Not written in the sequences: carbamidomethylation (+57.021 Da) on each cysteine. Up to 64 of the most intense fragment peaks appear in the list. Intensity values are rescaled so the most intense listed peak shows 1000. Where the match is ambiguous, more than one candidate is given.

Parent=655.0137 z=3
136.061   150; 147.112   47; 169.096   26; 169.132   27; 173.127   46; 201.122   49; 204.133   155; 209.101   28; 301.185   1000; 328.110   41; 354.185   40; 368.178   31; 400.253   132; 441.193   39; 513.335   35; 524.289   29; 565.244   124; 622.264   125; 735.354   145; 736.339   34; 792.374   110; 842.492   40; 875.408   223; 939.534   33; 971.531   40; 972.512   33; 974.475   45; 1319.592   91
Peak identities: y1 +K = 147.112, y2 +G = 204.133, y3 +P = 301.185, y4 +V = 400.253, y5 +I = 513.335, y8 +ESL = 842.492, y9 +E = 971.531, b5 = 565.244, b6 +G = 622.264, b7 +I = 735.354, b7^2 = 368.178, b8 +G = 792.374, b4-H3PO4 = 354.185, b6-H3PO4 = 524.289, b9-H2O = 875.408, b10-H2O = 974.475, b13-H2O = 1319.592, int. TV-CO = 173.127, int. TV = 201.122
Candidate sequences:
1. RGS[+79.9663]AIGIGTVEESLIVPGK: 99%
Mods: phosphorylation on S3
Molecular formula: C82H144N23O30P
Monoisotopic mass: 1962.0187 Da
Error: +0.3 ppm
Backbone bonds with an ion: 11 of 18
Neutral mass: 1962.019 Da

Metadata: Organisms in this study: Macaca mulatta and Rattus norvegicus. Sample details: material: dorsolateral prefrontal cortex; time: 7 years of age; age group: young; extract: heat-stable fraction, TiO2 phosphopeptide enrichment. Digestion of the proteins employed trypsin. Mass spectrometer: Q Exactive.